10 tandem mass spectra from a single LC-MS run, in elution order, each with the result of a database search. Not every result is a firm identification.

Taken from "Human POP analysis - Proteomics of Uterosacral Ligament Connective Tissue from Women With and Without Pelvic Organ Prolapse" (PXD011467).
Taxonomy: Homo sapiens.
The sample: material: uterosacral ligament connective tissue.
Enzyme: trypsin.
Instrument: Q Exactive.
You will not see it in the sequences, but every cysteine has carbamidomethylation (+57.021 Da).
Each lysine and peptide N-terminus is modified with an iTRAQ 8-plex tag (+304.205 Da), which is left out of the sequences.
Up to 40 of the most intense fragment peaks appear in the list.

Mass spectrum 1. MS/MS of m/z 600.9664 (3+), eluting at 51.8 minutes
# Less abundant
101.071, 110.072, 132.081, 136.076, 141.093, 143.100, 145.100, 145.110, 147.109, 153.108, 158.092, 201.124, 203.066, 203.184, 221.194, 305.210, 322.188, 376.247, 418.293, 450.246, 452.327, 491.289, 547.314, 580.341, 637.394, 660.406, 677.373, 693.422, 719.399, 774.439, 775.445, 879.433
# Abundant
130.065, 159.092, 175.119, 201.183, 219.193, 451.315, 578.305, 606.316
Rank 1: WDISDSDVQQFR as its M+1 isotope
Posterior probability: 0.99
Also possible: nothing close
Intensity explained: 35%
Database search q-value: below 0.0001
Fragment matches: 101.071: imm. Q, 158.092: y1-NH3, 159.092: imm. W, 175.119: y1, 322.188: y2, 450.246: y3, 491.289: b1, 578.305: y4, 606.316: b2, 677.373: y5, 719.399: b3, 879.433: y7

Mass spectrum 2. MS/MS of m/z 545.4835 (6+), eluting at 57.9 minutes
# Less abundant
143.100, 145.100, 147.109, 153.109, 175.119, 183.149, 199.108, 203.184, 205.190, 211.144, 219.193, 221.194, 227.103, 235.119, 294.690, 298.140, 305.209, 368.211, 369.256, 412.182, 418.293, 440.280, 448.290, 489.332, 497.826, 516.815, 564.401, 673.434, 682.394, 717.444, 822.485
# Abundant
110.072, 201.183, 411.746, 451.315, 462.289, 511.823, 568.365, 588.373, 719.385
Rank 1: KGEVLPLPEANFPSFPLPHHK as its M+1 isotope
Posterior probability: 0.60
Also possible: KGEVLPLPEAN(+0.98)FPSFPLPHHK 0.40
Fragment matches (first sequence): 110.072: imm. H, 183.149: LP-CO internal, 199.108: PE-CO internal, 211.144: LP internal, 227.103: PE internal, 235.119: PH internal, 294.690: y2++, 298.140: PEA internal, 305.209: tag ion, 369.256: b1++, 411.746: y4++, 412.182: PEAN internal, 451.315: y1, 462.289: b3++, 511.823: b4++, 516.815: y6++, 568.365: b5++, 588.373: y2, 673.434: b7++, 682.394: y9++, 822.485: y4

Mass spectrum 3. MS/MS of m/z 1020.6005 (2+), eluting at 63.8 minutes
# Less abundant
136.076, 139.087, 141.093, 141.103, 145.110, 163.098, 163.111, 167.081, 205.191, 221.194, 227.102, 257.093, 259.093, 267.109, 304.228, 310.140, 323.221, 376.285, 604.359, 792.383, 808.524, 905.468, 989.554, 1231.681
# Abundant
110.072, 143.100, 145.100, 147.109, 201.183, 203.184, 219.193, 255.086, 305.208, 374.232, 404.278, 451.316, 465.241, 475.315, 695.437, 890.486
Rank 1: VAEGTQVLELPFK as its M+1 isotope
Posterior probability: 0.99
Also possible: nothing close
Intensity explained: 33%
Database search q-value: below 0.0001
Fragment matches: 376.285: a1, 404.278: b1, 451.316: y1, 475.315: b2, 604.359: b3, 695.437: y3, 808.524: y4, 890.486: b6, 989.554: b7, 1231.681: b9

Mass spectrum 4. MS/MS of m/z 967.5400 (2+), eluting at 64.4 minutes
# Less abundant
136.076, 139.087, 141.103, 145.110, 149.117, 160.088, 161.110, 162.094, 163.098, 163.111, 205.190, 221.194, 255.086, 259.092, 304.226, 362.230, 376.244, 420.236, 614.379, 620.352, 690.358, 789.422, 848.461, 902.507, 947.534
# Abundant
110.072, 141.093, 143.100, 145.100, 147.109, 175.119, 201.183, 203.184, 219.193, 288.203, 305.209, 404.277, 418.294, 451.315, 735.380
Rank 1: VTDDLVCLVYK as its M+1 isotope
Posterior probability: 0.90
Also possible: nothing close
Intensity explained: 25%
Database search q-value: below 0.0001
Fragment matches: 136.076: imm. Y, 305.209: tag ion, 404.277: b1, 451.315: y1, 614.379: y2, 620.352: b3, 735.380: b4, 848.461: b5, 947.534: b6

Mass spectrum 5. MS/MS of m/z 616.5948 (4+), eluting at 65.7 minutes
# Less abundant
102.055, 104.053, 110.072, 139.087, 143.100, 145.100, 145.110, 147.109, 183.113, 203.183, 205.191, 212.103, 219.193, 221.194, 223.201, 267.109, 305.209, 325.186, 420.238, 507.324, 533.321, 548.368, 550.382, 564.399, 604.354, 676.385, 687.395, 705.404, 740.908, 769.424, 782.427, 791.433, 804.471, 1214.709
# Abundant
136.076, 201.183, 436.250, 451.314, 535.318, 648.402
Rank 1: MVLPNLLEHETMAEVK as its M+1 isotope
Posterior probability: 0.99
Also possible: nothing close
Intensity explained: 60%
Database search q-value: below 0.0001
Fragment matches: 102.055: imm. E, 104.053: imm. M, 110.072: imm. H, 212.103: PN internal, 267.109: EH internal, 305.209: tag ion, 325.186: LPN internal, 436.250: b1, 451.314: y1, 507.324: a2, 535.318: b2, 550.382: y2, 648.402: b3, 676.385: b9++, 740.908: b10++, 782.427: b11-H2O++, 791.433: b11++, 1214.709: b8

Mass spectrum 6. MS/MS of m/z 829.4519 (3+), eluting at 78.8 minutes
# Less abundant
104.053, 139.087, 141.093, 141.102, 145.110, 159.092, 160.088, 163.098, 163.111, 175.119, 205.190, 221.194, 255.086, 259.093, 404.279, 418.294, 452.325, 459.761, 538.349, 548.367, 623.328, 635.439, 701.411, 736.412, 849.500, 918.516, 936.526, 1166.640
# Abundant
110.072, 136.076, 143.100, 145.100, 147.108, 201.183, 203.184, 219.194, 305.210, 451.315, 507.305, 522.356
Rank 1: SSSGILSMVFYTDSAIAK as its M+1 isotope
Posterior probability: 0.90
Also possible: nothing close
Intensity explained: 35%
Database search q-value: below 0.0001
Fragment matches: 104.053: imm. M, 136.076: imm. Y, 305.210: tag ion, 451.315: y1, 522.356: y2, 623.328: b4, 635.439: y3, 736.412: b5, 849.500: b6, 918.516: b7-H2O, 936.526: b7, 1166.640: b9

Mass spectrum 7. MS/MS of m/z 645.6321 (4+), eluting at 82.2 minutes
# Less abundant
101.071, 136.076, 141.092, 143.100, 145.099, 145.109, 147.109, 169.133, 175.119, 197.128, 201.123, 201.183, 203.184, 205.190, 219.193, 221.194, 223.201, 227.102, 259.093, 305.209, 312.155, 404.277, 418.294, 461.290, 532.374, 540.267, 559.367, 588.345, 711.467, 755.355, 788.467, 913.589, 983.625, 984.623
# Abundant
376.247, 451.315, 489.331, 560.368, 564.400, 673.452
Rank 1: AIAIPVDLDSQVNNLFLK as its M+1 isotope
Posterior probability: 0.85
Also possible: nothing close
Intensity explained: 64%
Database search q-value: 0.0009
Fragment matches: 101.071: imm. Q, 169.133: PV-CO internal, 197.128: PV internal, 305.209: tag ion, 312.155: PVD internal, 376.247: b1, 451.315: y1, 461.290: y5-NH3++, 489.331: b2, 532.374: a3, 540.267: PVDLD internal, 560.368: b3, 564.400: y2, 673.452: b4, 711.467: y3

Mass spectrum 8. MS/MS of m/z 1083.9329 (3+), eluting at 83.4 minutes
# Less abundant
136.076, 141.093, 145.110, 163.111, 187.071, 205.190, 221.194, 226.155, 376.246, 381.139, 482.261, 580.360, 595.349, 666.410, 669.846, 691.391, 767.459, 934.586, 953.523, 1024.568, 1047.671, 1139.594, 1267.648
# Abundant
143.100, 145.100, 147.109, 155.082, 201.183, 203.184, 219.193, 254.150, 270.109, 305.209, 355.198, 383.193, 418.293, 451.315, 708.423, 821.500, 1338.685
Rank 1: ITFTGEADQAPGVEPGDIVLLLQEK as its M+1 isotope
Posterior probability: 0.99
Also possible: nothing close
Intensity explained: 56%
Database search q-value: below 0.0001
Fragment matches: 254.150: PGV internal, 270.109: PGD internal, 305.209: tag ion, 383.193: PGVE internal, 418.293: b1, 451.315: y1, 482.261: PGDIV internal, 580.360: y2, 666.410: b3, 691.391: y3-NH3, 708.423: y3, 767.459: b4, 821.500: y4, 934.586: y5, 953.523: b6, 1024.568: b7, 1047.671: y6, 1139.594: b8, 1267.648: b9, 1338.685: b10

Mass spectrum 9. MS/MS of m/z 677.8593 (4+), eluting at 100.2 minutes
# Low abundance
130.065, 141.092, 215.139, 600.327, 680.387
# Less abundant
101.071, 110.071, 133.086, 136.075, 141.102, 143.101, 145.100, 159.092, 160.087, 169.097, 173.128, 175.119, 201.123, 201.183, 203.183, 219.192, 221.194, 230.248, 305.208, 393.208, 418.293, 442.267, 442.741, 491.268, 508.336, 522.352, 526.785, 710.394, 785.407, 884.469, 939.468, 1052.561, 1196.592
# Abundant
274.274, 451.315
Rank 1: HVEDVPAFQALGSLNDLQFFR as its M+1 isotope
Posterior probability: 0.98
Also possible: nothing close
Intensity explained: 35%
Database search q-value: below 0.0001
Fragment matches: 101.071: imm. Q, 110.071: imm. H, 175.119: y1, 393.208: b4++, 442.267: b1, 442.741: b5++, 491.268: b6++, 526.785: b7++, 600.327: b8++, 710.394: y5, 785.407: b4, 884.469: b5, 939.468: y7, 1052.561: b7, 1196.592: y10

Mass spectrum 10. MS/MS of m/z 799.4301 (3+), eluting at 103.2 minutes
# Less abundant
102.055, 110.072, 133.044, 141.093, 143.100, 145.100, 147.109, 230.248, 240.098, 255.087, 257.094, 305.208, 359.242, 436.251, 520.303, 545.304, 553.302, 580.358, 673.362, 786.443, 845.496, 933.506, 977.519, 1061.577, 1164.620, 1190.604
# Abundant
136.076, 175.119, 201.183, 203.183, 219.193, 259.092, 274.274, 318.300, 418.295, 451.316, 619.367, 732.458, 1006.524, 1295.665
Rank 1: NTVLCNVVEQFLQADLAR as its M+2 isotope
Posterior probability: 0.99
Also possible: nothing close
Intensity explained: 31%
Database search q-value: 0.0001
Fragment matches: 102.055: imm. E, 133.044: imm. C(cam), 175.119: y1, 359.242: y3, 520.303: b2, 545.304: y5, 619.367: b3, 673.362: y6, 732.458: b4, 786.443: y7, 933.506: y8, 1006.524: b6, 1061.577: y9, 1190.604: y10